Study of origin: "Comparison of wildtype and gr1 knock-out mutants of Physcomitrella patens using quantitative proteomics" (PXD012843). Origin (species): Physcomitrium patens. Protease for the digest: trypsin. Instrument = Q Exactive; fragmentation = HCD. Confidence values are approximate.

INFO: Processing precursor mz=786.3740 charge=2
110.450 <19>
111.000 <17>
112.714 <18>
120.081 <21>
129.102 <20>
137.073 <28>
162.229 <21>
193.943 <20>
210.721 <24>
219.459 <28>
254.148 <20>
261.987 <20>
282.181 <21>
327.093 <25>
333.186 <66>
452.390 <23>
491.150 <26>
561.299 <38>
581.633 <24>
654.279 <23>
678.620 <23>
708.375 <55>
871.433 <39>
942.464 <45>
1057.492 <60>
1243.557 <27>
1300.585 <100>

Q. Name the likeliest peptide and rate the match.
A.
* ASIGGEDAYFIDGTR, probability 99%

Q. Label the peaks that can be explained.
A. 333.186 y3, 561.299 y5, 708.375 y6, 871.433 y7, 942.464 y8, 1057.492 y9, 1243.557 y11, 1300.585 y12, 254.148 b3-H2O, 120.081 imm(F)